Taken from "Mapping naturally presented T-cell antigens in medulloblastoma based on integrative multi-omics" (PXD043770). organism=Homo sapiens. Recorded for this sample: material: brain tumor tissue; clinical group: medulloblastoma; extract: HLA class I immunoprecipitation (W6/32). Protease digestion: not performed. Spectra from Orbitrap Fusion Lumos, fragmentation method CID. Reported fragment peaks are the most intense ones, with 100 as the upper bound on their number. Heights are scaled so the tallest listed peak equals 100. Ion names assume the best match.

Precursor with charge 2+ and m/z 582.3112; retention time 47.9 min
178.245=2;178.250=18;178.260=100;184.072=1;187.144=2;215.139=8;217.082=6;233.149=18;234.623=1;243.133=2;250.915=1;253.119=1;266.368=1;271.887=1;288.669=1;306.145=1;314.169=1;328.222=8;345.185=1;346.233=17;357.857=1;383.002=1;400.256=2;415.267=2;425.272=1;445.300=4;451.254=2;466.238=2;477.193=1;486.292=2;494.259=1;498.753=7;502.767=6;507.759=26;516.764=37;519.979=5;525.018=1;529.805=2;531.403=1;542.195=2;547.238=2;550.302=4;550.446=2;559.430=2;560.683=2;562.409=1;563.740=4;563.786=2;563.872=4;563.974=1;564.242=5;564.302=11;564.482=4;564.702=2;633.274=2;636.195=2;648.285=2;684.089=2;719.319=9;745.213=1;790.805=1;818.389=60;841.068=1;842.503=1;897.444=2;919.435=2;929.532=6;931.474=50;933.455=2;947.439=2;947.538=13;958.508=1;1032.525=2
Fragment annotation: 233.149 is y2, 346.233 is y3, 445.300 is y4, 947.538 is y9, 217.082 is b2, 547.238 is b5, 648.285 is b6, 719.319 is b7, 818.389 is b8, 931.474 is b9, 466.238 is b9^2+, 1032.525 is b10, 516.764 is b10^2+, 215.139 is y2-18, 328.222 is y3-18, 842.503 is y8-18, 929.532 is y9-18, 507.759 is b10-18^2+, 400.256 is internal-KTAV
Call: SESDKTAVLTL, 99%
PTMs: none | Molecular formula: C49H86N12O20 | Mass error: -0.2 ppm | Matched intensity: 54% | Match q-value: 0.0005 | Neutral mass: 1162.608 Da